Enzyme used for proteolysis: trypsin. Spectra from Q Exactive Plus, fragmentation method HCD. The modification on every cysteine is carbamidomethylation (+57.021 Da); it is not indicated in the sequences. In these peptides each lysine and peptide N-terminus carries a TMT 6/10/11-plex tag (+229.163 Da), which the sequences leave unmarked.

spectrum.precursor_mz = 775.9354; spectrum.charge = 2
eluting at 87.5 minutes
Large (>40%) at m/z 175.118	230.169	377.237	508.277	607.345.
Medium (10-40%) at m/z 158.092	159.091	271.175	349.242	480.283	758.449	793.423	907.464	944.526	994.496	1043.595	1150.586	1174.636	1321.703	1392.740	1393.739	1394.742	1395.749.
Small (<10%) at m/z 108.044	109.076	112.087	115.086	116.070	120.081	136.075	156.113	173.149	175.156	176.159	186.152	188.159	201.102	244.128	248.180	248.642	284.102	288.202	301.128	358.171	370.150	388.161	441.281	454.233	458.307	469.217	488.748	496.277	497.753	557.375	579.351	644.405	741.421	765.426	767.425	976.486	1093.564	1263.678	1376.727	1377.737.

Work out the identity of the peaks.
175.12 is y1, 288.20 is y2, 458.31 is y4, 557.38 is y5, 644.41 is y6, 758.45 is y7, 944.53 is y8, 1043.60 is y9, 1174.64 is y10, 377.24 is b1, 508.28 is b2, 607.35 is b3, 793.42 is b4, 907.46 is b5, 994.50 is b6, 1093.56 is b7, 1150.59 is b8, 1263.68 is b9, 158.09 is y1-NH3, 271.18 is y2-NH3, 441.28 is y4-NH3, 741.42 is y7-NH3, 976.49 is b6-H2O, 349.24 is a1, 480.28 is a2, 579.35 is a3, 765.43 is a4, 767.43 is precursor-NH3 2+, 244.13 is SVG internal, 301.13 is WN internal, 358.17 is NSVG internal, 370.15 is WNS-H2O internal, 388.16 is WNS internal, 112.09 is immonium R-NH3, 120.08 is immonium F, 159.09 is immonium W, 230.17 is tag ion

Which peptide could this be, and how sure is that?
FMVWNSVGIIR
Probability: 99%
Other possibilities: none

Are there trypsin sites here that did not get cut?
Count: 0.

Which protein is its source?
WD repeat and HMG-box DNA-binding protein 1 (Wdhd1, P59328), residues 439 to 449.

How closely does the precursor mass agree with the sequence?
The calculated m/z equals 775.9394; accordingly, the error equals -5.1 ppm.

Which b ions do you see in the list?
b1, b2, b3, b4, b5, b6, b7, b8 and b9.